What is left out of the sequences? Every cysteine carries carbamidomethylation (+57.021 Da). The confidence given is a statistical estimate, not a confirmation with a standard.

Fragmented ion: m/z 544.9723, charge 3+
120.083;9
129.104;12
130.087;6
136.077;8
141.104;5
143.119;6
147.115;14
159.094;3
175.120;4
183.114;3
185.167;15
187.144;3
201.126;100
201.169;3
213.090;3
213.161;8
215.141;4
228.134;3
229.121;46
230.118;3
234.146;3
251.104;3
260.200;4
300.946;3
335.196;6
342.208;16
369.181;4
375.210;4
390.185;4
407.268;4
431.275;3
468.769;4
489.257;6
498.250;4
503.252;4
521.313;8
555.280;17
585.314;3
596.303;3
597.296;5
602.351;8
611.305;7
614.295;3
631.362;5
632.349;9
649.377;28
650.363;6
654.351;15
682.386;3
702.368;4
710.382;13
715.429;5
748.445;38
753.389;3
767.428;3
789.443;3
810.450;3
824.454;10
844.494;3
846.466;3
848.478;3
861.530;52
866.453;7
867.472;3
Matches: {"LPVGDEVVGIVGYTSK": "98%"}
Modified residues: none
Molecular formula: C74H121N17O24
Calculated monoisotopic mass: 1631.8770 Da
Precursor mass error: +11.0 ppm
Intensity explained: 22%
Backbone bonds with an ion: 10 of 15
Protein: 5'-nucleotidase (NT5E, P21589)
Residues: 164-179
Peptide ends: one end was not made by the enzyme
Explained peaks:
m/z 555.280: y5
m/z 654.351: y6
m/z 147.115: y1
m/z 710.382: b7
m/z 129.104: y1-H2O
m/z 824.454: y8
m/z 136.077: imm(Y)
m/z 866.453: b9
m/z 611.305: b6
m/z 335.196: y3
m/z 130.087: y1-NH3
m/z 375.210: y7-H2O^2
m/z 498.250: y4
m/z 234.146: y2
m/z 159.094: y3-H2O^2
m/z 767.428: y7

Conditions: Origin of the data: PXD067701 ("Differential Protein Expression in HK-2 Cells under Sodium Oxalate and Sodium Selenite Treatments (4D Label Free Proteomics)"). This one is from Homo sapiens. Sample details: strain: HK-2; material: cells. Peptides were generated by digestion with trypsin. Fragment spectra were generated by HCD and measured on Q Exactive.